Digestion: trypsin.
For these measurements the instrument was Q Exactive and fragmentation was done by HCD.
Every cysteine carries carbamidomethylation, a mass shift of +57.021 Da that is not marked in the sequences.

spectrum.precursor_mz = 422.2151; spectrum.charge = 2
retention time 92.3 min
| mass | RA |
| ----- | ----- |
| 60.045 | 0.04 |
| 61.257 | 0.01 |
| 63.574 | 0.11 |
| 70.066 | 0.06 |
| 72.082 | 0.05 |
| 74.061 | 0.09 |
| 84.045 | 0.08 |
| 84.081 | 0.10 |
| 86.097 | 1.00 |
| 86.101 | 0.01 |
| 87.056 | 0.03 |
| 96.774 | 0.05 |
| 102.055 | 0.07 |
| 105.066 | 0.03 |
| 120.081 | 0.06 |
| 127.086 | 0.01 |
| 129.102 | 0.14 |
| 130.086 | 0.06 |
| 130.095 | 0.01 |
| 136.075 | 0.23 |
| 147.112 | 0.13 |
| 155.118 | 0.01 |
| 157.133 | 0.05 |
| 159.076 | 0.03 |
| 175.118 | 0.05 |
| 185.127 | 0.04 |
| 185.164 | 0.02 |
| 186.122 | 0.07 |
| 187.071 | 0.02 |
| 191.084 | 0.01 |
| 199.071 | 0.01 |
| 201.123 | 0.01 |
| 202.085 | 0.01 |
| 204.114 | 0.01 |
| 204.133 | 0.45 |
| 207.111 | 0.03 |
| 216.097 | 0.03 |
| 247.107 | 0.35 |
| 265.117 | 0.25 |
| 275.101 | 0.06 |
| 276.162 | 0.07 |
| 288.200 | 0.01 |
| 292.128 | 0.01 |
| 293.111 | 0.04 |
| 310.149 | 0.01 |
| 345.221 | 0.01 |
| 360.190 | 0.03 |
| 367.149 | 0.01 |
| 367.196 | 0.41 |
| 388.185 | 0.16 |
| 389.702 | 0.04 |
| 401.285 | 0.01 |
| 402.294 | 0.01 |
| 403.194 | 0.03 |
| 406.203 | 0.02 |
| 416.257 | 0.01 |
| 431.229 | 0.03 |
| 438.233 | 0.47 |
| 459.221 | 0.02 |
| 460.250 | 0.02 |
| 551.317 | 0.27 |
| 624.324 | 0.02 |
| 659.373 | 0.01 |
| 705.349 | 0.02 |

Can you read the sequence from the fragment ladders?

Neutral mass 842.416 Da (precursor m/z 422.2151, 2+).

Reading the y ions from the C-terminus, with water plus a proton (19.018) as the start:
y1 147.112: +128.094 = K
y2 204.133: +57.021 = G
y3 367.196: +163.063 = Y
y4 438.233: +71.037 = A
y5 551.317: +113.084 = L/I
How far from the last y ion to MH+? 292.11 = perhaps E + Y (order unknown)

Combined: <292.11>LAYGK. These steps give only the mass of each gap. Each L may be isoleucine.

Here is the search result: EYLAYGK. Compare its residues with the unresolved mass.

292.11 Da is EY, whose residues add up to 292.106.
Its calculated mass is 842.417 Da, and the precursor gives 842.416.

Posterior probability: 0.98
Fragment annotation:
y1	147.11
y2	204.13
y3	367.20
y4	438.23
y5	551.32
y5²⁺	276.16
b2	293.11
y1-H2O	129.10
y1-NH3	130.09
y2-H2O	186.12
b2-H2O	275.10
b3-H2O	388.19
b4-H2O	459.22
a1	102.06
a2	265.12
internal LA-CO	157.13
internal LA	185.13
internal AYG	292.13
imm. E-H2O	84.05
imm. K-NH3	84.08
imm. L/I	86.10
imm. Y	136.08